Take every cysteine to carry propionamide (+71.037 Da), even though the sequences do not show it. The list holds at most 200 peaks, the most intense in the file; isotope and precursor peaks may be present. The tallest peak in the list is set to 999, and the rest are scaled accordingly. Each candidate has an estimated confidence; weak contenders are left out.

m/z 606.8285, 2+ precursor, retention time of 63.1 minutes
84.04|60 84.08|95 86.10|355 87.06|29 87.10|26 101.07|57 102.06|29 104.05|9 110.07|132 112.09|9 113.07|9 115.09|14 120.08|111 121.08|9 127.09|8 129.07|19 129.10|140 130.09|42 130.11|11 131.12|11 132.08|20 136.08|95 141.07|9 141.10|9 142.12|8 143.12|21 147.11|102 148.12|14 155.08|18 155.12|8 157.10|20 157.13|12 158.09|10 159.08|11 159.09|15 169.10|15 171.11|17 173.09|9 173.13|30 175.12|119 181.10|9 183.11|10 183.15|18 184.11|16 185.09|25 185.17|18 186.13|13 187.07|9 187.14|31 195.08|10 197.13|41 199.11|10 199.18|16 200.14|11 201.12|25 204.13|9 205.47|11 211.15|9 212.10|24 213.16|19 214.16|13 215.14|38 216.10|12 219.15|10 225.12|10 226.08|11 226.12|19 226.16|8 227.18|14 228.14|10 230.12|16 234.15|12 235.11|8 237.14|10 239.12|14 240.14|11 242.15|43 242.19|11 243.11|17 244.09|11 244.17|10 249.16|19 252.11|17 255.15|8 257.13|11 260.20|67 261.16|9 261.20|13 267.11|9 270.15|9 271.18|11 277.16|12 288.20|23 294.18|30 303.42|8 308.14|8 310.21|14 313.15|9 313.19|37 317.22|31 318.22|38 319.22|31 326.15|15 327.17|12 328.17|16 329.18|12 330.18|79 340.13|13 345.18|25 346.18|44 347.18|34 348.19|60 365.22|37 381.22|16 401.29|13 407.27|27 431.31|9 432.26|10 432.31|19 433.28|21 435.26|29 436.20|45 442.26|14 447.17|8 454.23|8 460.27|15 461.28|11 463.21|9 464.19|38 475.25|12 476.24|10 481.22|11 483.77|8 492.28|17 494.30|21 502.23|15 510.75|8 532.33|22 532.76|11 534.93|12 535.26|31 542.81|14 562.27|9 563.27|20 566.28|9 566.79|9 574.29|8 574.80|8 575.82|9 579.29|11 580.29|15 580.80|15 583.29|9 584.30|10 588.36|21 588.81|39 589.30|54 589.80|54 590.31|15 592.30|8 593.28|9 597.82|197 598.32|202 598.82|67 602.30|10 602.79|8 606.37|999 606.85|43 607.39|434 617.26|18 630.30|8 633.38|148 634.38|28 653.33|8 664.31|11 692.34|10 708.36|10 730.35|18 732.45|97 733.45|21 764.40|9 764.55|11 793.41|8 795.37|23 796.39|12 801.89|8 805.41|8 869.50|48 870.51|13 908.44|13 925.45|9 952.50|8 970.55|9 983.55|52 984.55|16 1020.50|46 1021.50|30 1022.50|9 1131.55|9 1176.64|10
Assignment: QTNHVTMLLR
Estimated probability: 0.99
Not ruled out: nothing close
Mods: none | Elemental formula: C51H89N17O15S | Theoretical neutral mass: 1211.6445 Da | Matched intensity: 34% | Backbone bonds with an ion: 9 of 9 | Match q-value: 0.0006 | Source protein: Ribosome quality control complex subunit NEMF (NEMF, O60524) | Residues: 402-411 | Precursor neutral mass: 1211.642 Da | Stretches of unproven order: none
Assignments: [(175.12, "y1"), (288.20, "y2"), (401.29, "y3"), (532.33, "y4"), (633.38, "y5"), (732.45, "y6"), (869.50, "y7"), (435.26, "y7++"), (983.55, "y8"), (492.28, "y8++"), (542.81, "y9++"), (230.12, "b2"), (481.22, "b4"), (580.29, "b5"), (925.45, "b8"), (158.09, "y1-NH3"), (271.18, "y2-NH3"), (483.77, "y8-NH3++"), (212.10, "b2-H2O"), (326.15, "b3-H2O"), (463.21, "b4-H2O"), (464.19, "b4-NH3"), (562.27, "b5-H2O"), (563.27, "b5-NH3"), (664.31, "b6-NH3"), (908.44, "b8-NH3"), (454.23, "b8-H2O++"), (101.07, "a1"), (597.82, "precursor-H2O++"), (598.32, "precursor-NH3++"), (173.13, "internal VT-CO"), (183.11, "internal VT-H2O"), (199.18, "internal LL-CO"), (201.12, "internal VT"), (216.10, "internal TN"), (227.18, "internal LL"), (237.14, "internal HV"), (252.11, "internal NH"), (328.17, "internal TML-H2O"), (346.18, "internal TML"), (84.04, "immonium Q-NH3"), (86.10, "immonium L/I"), (87.06, "immonium N"), (104.05, "immonium M"), (110.07, "immonium H"), (112.09, "immonium R-NH3"), (87.10, "immonium L/I 13C"), (598.82, "precursor-NH3++ 13C"), (634.38, "y5 13C"), (733.45, "y6 13C"), (870.51, "y7 13C"), (984.55, "y8 13C")]

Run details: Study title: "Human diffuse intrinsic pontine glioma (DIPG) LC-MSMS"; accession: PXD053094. Source organism: Homo sapiens. Conditions of this sample: material: anti-Flag immunoprecipitate from whole-cell lysate; extract: Flag affinity pull-down, SDS-PAGE gel bands. The proteins were cleaved with trypsin. Data were collected with HCD fragmentation on Q Exactive HF.